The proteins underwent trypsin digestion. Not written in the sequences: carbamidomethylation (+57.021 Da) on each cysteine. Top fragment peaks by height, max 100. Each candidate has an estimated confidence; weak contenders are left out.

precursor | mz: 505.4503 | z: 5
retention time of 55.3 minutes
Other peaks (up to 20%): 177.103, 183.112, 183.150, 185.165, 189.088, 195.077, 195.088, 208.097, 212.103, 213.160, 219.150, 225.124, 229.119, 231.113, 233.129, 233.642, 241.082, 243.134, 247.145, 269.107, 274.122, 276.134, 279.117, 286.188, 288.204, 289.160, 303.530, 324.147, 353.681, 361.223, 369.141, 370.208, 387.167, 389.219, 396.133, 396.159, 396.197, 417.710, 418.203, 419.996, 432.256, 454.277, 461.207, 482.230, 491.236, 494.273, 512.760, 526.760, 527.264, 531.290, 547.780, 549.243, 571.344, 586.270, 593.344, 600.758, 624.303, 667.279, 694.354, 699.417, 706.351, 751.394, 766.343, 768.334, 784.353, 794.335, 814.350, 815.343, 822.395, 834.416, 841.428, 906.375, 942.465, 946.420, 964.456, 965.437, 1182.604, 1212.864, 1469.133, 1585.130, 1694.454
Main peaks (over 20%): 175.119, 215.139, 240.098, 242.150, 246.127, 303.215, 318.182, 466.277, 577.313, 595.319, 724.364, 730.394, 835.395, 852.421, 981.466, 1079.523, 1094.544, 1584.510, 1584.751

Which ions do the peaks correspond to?
- y1 +R, 175.119
- y2 +K, 303.215
- y3 +Y, 466.277
- y3^2, 233.642
- y4 +E, 595.319
- y5 +E, 724.364
- y6 +Q, 852.421
- y7 +E, 981.466
- y7^2, 491.236
- y8 +L, 1094.544
- y8^2, 547.780
- b2 +LQ, 242.150
- b3 +Q, 370.208
- b8^2, 526.760
- y2-17, 286.188
- y4-18, 577.313
- y4-18^2, 289.160
- y5-18, 706.351
- y5-18^2, 353.681
- y6-18, 834.416
- y6-17, 835.395
- y6-18^2, 417.710
- y6-17^2, 418.203
- y7-18^2, 482.230
- b2-17, 225.124
- int VL-28, 185.165
- int VL, 213.160
- int LE-28, 215.139
- int FV-28, 219.150
- int LE, 243.134
- int FV, 247.145
- int HM, 269.107
- int QF, 276.134
- int MF, 279.117

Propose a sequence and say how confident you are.
- LQQFFNHHMFVLEQEEYKR (high, 99%)

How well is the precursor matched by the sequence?
The calculated m/z equals 505.4506; accordingly, the error equals -0.5 ppm.

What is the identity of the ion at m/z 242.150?
The ion b2 gives the peak at m/z 242.150; it corresponds to the first 2 residues (LQ), charge 1+.

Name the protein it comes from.
Paramyosin (A0A3Q0KIP4), residues 478 to 496 (not unique: other genes encoding it, 2).

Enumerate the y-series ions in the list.
y1, y2, y3, y4, y5, y6, y7 and y8.